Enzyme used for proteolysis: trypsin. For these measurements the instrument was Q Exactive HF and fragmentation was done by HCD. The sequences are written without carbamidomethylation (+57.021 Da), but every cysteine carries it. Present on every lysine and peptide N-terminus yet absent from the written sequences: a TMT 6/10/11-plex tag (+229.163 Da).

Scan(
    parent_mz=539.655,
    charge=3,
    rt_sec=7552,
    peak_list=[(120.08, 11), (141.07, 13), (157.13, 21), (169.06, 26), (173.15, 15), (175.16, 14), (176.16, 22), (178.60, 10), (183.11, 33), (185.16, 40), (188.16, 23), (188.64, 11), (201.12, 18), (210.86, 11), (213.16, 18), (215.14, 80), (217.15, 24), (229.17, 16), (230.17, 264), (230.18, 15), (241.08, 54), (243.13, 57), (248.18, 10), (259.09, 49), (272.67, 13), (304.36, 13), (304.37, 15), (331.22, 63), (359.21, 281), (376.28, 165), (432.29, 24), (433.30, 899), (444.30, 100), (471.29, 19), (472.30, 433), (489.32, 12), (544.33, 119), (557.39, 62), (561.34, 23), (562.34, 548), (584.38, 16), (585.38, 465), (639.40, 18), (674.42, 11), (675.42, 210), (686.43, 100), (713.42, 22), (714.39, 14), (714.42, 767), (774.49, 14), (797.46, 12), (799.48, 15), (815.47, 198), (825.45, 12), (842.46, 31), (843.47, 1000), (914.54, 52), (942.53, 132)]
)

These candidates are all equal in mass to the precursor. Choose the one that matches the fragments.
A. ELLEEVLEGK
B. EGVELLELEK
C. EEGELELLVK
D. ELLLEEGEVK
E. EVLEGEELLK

(A)
Matched fragment ions of the b and y series: 13 for A, 3 for B, 3 for C, 5 for D and 3 for E.

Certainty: very strong
Fragment annotation: 185.16 = internal VL-CO | 188.64 = y1^2 | 213.16 = internal VL | 215.14 = internal LE-CO | 217.15 = y2^2 | 230.17 = intact tag | 241.08 = internal EE-H2O | 243.13 = internal LE | 259.09 = internal EE | 272.67 = y3-H2O^2 | 331.22 = a1 | 359.21 = b1 | 376.28 = y1 | 433.30 = y2 | 444.30 = a2 | 472.30 = b2 | 544.33 = y3-H2O | 557.39 = a3 | 562.34 = y3 | 585.38 = b3 | 675.42 = y4 | 686.43 = a4 | 714.42 = b4 | 774.49 = y5 | 815.47 = a5 | 825.45 = b5-H2O | 843.47 = b5 | 914.54 = a6 | 942.53 = b6